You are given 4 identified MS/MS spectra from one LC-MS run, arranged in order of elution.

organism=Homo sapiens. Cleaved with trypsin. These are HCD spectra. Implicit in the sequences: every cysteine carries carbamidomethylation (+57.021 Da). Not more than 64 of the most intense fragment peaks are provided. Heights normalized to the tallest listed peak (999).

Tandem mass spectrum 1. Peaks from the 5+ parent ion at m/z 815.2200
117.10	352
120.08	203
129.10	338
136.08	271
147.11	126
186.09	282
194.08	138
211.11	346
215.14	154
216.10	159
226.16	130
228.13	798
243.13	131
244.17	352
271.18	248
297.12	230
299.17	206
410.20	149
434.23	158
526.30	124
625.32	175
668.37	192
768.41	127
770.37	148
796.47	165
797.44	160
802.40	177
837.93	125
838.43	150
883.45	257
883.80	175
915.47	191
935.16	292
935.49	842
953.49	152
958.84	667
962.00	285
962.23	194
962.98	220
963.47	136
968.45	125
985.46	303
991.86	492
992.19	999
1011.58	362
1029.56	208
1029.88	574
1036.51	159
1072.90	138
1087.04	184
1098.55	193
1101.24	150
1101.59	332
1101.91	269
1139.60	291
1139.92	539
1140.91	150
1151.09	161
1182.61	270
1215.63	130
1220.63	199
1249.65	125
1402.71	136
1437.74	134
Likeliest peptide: VQGGALEDSQLVAGVAFKKTFSYAGFEMQPKKYHNPK as its M+1 isotope, 85%; alternatively VQGGALEDSQ[Deamidated]LVAGVAFKKTFSYAGFEMQPKKYHNPK, 5%
Either deamidation, or the instrument picked a heavier isotope.
Calculated monoisotopic mass: 4070.0724 Da | Explained intensity: 65% | From protein: T-complex protein 1 subunit eta (CCT7, Q99832) | Position in protein: 200-236
Peak labels for the leading candidate: 147.11 (y1), 244.17 (y2), 1011.58 (y8), 802.40 (y13++), 837.93 (y14++), 962.98 (y16++), 1036.51 (y17++), 1087.04 (y18++), 1151.09 (y19++), 935.16 (y24+++), 1437.74 (y25++), 958.84 (y25+++), 991.86 (y26+++), 1029.56 (y27+++), 1101.24 (y29+++), 1139.60 (y30+++), 1182.61 (y31+++), 228.13 (b2), 526.30 (b6), 770.37 (b8), 985.46 (b10), 1098.55 (b11), 129.10 (y1-H2O), 226.16 (y2-H2O), 211.11 (b2-NH3), 968.45 (b10-NH3), 186.09 (int. QG), 215.14 (int. LE-CO), 216.10 (int. SQ), 243.13 (int. LE), 299.17 (int. GGAL), 120.08 (immonium F), 136.08 (immonium Y), 838.43 (y14++ iso1), 935.49 (y24+++ iso1), 992.19 (y26+++ iso1), 1101.59 (y29+++ iso1)

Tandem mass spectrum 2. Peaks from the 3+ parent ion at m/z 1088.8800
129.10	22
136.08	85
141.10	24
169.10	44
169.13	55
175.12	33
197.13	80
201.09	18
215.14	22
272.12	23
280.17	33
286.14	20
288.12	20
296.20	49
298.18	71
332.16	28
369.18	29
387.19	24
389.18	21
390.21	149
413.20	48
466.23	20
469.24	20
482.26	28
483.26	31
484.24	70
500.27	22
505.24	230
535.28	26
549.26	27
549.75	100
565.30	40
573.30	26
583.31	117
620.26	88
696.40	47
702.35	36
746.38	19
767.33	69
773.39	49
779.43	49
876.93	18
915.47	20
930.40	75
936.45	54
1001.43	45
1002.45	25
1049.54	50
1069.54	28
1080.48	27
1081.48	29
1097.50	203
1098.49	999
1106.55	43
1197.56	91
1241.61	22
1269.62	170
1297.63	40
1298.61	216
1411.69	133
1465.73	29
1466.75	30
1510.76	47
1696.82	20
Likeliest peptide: MKETAEAYLGQPVKHAVITVPAYFN[Deamidated]DSQR, 90%
Calculated monoisotopic mass: 3263.6285 Da | Explained intensity: 64% | From protein: Heat shock 70 kDa protein 6 (HSPA6, P17066) | Position in protein: 129-157
Peak labels: 175.12 (y1), 390.21 (y3), 505.24 (y4), 620.26 (y5), 767.33 (y6), 930.40 (y7), 1001.43 (y8), 1098.49 (y9), 549.75 (y9++), 1197.56 (y10), 1298.61 (y11), 1411.69 (y12), 1510.76 (y13), 389.18 (b3), 1080.48 (y9-H2O), 1081.48 (y9-NH3), 915.47 (y16-NH3++), 141.10 (int. PA-CO), 169.10 (int. PA), 169.13 (int. PV-CO), 197.13 (int. PV), 201.09 (int. AE), 215.14 (int. IT), 272.12 (int. AEA), 280.17 (int. TVP-H2O), 298.18 (int. TVP), 332.16 (int. PAY), 136.08 (immonium Y)

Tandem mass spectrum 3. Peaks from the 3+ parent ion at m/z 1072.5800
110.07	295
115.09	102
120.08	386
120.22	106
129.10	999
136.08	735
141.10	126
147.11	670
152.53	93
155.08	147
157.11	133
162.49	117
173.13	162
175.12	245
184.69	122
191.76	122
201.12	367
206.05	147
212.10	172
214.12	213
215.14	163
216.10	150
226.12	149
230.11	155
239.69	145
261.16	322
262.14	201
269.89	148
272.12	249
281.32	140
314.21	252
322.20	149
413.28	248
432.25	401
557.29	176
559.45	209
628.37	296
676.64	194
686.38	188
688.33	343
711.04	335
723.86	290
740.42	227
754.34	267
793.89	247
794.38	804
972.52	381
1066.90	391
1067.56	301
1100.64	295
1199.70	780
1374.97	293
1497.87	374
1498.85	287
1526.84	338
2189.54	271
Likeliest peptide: STGETIRSQNVMAAASIANIVKSSLGPVGLDK as its M+1 isotope, 90%
Calculated monoisotopic mass: 3213.7027 Da | Explained intensity: 44% | From protein: T-complex protein 1 subunit alpha (TCP1, P17987) | Position in protein: 12-43
Peak labels: 147.11 (y1), 262.14 (y2), 432.25 (y4), 628.37 (y6), 972.52 (y10), 1100.64 (y11), 1199.70 (y12), 1497.87 (y15), 688.33 (b13++), 723.86 (b14++), 129.10 (y1-H2O), 740.42 (y15-H2O++), 793.89 (b16-H2O++), 794.38 (b16-NH3++), 212.10 (int. AAS-H2O), 214.12 (int. AAA), 230.11 (int. AAS)

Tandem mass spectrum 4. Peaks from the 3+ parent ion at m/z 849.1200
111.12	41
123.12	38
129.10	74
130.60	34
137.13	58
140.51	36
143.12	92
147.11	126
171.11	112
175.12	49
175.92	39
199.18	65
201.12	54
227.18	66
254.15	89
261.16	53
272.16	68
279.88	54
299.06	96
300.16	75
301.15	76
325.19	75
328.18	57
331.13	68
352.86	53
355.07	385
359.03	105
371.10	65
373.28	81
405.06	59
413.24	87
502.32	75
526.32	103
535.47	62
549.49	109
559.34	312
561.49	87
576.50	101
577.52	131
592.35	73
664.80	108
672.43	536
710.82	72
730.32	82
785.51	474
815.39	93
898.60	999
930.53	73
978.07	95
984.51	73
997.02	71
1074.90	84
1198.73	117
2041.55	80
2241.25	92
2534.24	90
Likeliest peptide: VATAQDDITGDGTTSNVLIIGELLK as its M+1 isotope, 90%
Calculated monoisotopic mass: 2543.3330 Da | Explained intensity: 55% | From protein: T-complex protein 1 subunit zeta (CCT6A, P40227) | Position in protein: 80-104
Peak labels: 147.11 (y1), 373.28 (y3), 502.32 (y4), 559.34 (y5), 672.43 (y6), 785.51 (y7), 898.60 (y8), 1198.73 (y11), 171.11 (b2), 272.16 (b3), 129.10 (y1-H2O), 254.15 (b3-H2O), 325.19 (b4-H2O), 143.12 (a2), 199.18 (int. LI-CO), 227.18 (int. LI), 300.16 (int. IGE), 301.15 (int. TAQ), 331.13 (int. TGDG), 413.24 (int. IIGE)